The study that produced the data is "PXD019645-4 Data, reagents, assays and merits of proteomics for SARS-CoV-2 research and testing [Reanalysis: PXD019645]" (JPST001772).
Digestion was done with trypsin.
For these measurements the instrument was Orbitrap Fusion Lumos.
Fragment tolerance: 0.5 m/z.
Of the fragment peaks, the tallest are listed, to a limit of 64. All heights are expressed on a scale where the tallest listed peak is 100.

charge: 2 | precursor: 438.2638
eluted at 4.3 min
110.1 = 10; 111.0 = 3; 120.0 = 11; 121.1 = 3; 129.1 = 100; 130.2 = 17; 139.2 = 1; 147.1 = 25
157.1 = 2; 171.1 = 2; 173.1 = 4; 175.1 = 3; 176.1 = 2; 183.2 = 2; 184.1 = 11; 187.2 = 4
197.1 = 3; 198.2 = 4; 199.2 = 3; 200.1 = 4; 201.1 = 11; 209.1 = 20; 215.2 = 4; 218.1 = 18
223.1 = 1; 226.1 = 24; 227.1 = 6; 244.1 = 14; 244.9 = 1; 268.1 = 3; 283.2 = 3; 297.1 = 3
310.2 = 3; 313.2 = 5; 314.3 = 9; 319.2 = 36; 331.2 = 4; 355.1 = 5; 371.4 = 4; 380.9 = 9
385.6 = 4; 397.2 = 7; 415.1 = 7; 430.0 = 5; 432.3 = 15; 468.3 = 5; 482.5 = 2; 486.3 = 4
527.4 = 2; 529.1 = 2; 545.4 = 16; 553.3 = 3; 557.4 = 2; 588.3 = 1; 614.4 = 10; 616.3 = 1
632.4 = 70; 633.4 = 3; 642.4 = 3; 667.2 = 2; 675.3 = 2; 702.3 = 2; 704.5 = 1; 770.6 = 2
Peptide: DKSLITAK 0.50 / DKSIITAK 0.50
These differ only by I and L, which have the same mass.
Matched peaks, taking the likeliest candidate:
| m/z | ion |
|---|---|
| 147.1 | y1 |
| 218.1 | y2 |
| 319.2 | y3 |
| 432.3 | y4 |
| 545.4 | y5 |
| 632.4 | y6 |
| 380.9 | y7(2+) |
| 244.1 | b2 |
| 331.2 | b3 |
| 557.4 | b5 |
| 129.1 | y1-H2O |
| 200.1 | y2-H2O |
| 201.1 | y2-NH3 |
| 527.4 | y5-H2O |
| 614.4 | y6-H2O |
| 226.1 | b2-H2O |
| 313.2 | b3-H2O |
| 314.3 | b3-NH3 |
| 633.4 | y6+i |